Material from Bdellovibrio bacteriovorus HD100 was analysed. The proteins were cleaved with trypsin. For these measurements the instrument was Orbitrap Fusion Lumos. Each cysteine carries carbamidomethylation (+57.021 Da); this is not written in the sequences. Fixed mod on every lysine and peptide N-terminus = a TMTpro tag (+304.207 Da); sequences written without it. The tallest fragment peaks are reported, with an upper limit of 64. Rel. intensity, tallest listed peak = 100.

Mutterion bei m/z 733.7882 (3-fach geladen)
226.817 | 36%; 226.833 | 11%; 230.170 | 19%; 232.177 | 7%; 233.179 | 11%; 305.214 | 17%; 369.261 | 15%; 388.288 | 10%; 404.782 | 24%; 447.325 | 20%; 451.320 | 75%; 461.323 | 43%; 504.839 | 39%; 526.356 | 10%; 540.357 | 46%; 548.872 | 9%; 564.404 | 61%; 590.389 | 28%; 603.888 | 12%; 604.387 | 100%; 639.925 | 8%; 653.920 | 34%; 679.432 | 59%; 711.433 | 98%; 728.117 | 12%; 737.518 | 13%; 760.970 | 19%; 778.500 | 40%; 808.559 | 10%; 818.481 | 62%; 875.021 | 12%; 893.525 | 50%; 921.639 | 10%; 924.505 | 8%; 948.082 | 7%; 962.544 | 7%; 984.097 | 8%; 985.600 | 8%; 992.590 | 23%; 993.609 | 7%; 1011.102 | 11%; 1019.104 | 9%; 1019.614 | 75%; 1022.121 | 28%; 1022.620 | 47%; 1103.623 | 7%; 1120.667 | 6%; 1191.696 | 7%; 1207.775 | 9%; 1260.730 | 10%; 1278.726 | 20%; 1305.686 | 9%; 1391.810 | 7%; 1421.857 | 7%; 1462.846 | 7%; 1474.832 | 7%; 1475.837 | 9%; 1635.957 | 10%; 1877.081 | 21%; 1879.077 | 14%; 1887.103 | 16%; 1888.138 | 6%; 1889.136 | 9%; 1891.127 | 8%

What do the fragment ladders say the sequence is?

Precursor: m/z 733.7882; charge: 3+; neutral mass: 2198.343 Da.

The y series is read from the C-terminus and starts from water plus a proton (19.018):
y1 451.320: +432.302 = K(+304.21)
y2 564.404: +113.084 = L/I
y3 679.432: +115.028 = D
y4 778.500: +99.068 = V
y5 893.525: +115.025 = D
y6 992.590: +99.065 = V
y8 1191.696: +199.106 = possibly A + Q
y9 1278.726: +87.030 = S
y10 1391.810: +113.084 = L/I
y11 1462.846: +71.036 = A
What remains between the final y ion and the whole peptide (MH+)? 736.50 = K(+304.21) with the terminal +304.21

b fragments, read from the N-terminus, starting with one proton (1.007):
b1 737.518: +736.511 = K(+304.21) with the terminal +304.21
b2 808.559: +71.041 = A
b3 921.639: +113.080 = L/I
b ion 1207.775: +286.136 = a stretch that the mass alone does not identify
b ion 1421.857: +214.082 = possibly D + V
b ion 1635.957: +214.100 = possibly D + V
From the end of the b ladder to the whole peptide (MH+, less water): 545.38 = possibly K(+304.21) + L/I

Together the steps give KALS[199.106 Da]VDVDLK, with each open stretch written as its mass. L stands for leucine or isoleucine, which have the same mass.

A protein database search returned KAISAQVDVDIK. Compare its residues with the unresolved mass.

- AQ: calculated 199.096, observed 199.106
The peptide's calculated mass is 2198.346 Da.

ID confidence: 99%
Ions assigned: 305.21 is intact tag, 369.26 is b1(2+), 404.78 is b2(2+), 451.32 is y1, 461.32 is b3(2+), 504.84 is b4(2+), 540.36 is b5(2+), 564.40 is y2, 604.39 is b6(2+), 653.92 is b7(2+), 679.43 is y3, 711.43 is b8(2+), 728.12 is parent-NH3(3+), 737.52 is b1, 760.97 is b9(2+), 778.50 is y4, 808.56 is b2, 818.48 is b10(2+), 875.02 is b11(2+), 893.53 is y5, 921.64 is b3, 992.59 is y6, 1103.62 is y7-NH3, 1191.70 is y8, 1207.78 is b6, 1278.73 is y9, 1391.81 is y10, 1421.86 is b8, 1462.85 is y11, 1635.96 is b10